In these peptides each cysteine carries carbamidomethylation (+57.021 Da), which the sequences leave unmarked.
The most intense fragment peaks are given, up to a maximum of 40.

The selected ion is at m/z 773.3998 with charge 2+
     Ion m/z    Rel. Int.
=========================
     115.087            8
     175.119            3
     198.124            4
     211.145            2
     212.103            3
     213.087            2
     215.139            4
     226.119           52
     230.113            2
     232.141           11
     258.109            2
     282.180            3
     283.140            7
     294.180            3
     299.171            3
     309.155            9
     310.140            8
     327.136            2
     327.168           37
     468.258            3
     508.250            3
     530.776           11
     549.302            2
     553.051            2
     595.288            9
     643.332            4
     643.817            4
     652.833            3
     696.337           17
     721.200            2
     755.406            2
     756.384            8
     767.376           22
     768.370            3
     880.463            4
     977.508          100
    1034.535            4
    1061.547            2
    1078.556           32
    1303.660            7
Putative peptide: ELPQTPLATSFEGR
Probability correct: 99%
Alternative assignments: none
Modified residues: none | Molecular formula: C68H108N18O23 | Precursor mass error: +1.0 ppm | Bonds covered: 10 of 13
Fragment matches: 977.508 -> y9 | 226.119 -> int. PQ | 327.168 -> int. PQT | 1078.556 -> y10 | 767.376 -> y7 | 696.337 -> y6 | 232.141 -> y2 | 530.776 -> y10-H2O++ | 309.155 -> int. PQT-H2O | 595.288 -> y5 | 1303.660 -> y12 | 198.124 -> int. PQ-CO | 215.139 -> a2 | 643.817 -> y12-NH3++ | 880.463 -> y8 | 643.332 -> y12-H2O++ | 175.119 -> y1 | 212.103 -> int. QT-H2O | 508.250 -> y4 | 282.180 -> int. PLA | 1061.547 -> y10-NH3 | 211.145 -> int. LP | 230.113 -> int. QT

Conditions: The biological material was derived from Homo sapiens. Spectra were acquired by HCD fragmentation.